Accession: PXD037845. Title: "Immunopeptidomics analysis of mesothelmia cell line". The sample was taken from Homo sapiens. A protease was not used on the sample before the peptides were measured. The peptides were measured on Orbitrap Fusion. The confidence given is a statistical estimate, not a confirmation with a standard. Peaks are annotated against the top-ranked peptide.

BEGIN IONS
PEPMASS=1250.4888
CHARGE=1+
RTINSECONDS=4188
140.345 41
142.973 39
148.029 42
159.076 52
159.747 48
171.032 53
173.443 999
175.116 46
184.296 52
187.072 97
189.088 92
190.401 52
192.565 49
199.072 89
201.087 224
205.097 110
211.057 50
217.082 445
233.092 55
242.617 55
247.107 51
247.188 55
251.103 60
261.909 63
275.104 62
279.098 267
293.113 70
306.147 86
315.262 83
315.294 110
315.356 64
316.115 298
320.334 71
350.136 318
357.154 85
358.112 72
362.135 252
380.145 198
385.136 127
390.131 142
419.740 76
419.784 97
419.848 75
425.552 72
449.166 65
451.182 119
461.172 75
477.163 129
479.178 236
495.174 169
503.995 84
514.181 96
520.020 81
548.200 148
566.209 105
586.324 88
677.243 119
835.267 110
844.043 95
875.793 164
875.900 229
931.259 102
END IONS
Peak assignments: 205.097 (y1 +W), 306.147 (y2 +T), 217.082 (b2 +SE), 380.145 (b3 +Y), 495.174 (b4 +D), 566.209 (b5 +A), 548.200 (b5-H2O), 677.243 (b6-H2O), 189.088 (a2)
Rank 1: SEYDAEYSTW
Estimated probability: 99%
Runners-up: nothing close
Modifications: none
Formula: C56H71N11O22
Monoisotopic mass: 1249.4775 Da
Mass error: +3.2 ppm
Explained intensity: 19%
Backbone bonds with an ion: 6 of 9
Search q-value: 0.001